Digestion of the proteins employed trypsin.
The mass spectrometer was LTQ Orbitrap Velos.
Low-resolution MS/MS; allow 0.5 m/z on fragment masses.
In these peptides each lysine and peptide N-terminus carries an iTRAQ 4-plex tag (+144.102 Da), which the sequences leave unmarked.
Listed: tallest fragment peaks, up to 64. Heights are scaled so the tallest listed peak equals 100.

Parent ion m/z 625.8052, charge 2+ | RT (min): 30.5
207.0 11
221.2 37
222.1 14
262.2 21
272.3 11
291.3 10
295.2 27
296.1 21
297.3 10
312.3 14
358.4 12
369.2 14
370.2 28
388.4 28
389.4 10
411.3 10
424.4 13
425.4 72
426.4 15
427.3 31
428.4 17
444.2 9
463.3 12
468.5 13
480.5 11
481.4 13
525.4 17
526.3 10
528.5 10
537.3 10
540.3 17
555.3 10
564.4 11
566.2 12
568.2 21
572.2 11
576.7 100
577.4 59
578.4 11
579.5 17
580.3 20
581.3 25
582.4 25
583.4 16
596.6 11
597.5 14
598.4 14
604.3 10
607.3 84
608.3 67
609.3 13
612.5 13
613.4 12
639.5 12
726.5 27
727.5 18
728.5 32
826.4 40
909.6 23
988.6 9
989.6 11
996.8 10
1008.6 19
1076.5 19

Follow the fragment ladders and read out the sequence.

For precursor m/z 625.8052 and charge 2+: neutral mass 1249.596 Da.

y ions, from the C-terminus, starting at water plus a proton (19.018):
y2 312.3: +293.3 = a gap that may be H + R (this step gives no order)
y3 425.4: +113.1 = L/I
y4 540.3: +114.9 = D
y5 639.5: +99.2 = V
y6 726.5: +87.0 = S
Step from the final y ion to the whole peptide (MH+): 524.1 = residues left unassigned

Series: b; read from: N-terminus; start: a proton (1.007):
b? 358.4: +357.4 = a gap that may be G + R, or N + V, after taking off the terminal +144.10 (this step gives no order)
b? 525.4: +167.0 = residues left unassigned
b? 612.5: +87.1 = S
b? 826.4: +213.9 = a gap that may be D + V, or L/I + T (this step gives no order)
b? 1076.5: +250.1 = a gap that may be C + F, or C + M(+15.99), or H + L/I, or S + Y (this step gives no order)
The gap from the last b ion to the whole peptide (MH+, less water) is 156.1, which corresponds to R

Given the precursor mass, the b ion at 1076.5 and the y ion at 312.3 break bonds that are 137.2 apart: H

Reading, N- to C-terminus: <357.4><167.0>SVDLHR (unresolved stretches are given as masses). Mass does not tell L from I, so L stands for either.

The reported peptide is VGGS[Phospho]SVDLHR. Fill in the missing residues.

357.4 = [iTRAQ4plex]-VGG (calculated 357.213)
167.0 = S[Phospho] (calculated 166.998)
Total: 1249.594 Da calculated, 1249.596 Da from the precursor.

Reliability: fairly confident
Lower-ranked matches: VGGSS[Phospho]VDLHR, doubtful
Assignments for the leading candidate: 295.2 y2-NH3 | 312.3 y2 | 358.4 b3 | 425.4 y3 | 426.4 y3 isotope | 427.3 b4-H3PO4 | 525.4 b4 | 540.3 y4 | 576.7 parent-H3PO4++ | 612.5 b5 | 639.5 y5 | 726.5 y6 | 728.5 b7-H3PO4 | 826.4 b7 | 909.6 y9-H3PO4 | 1076.5 b9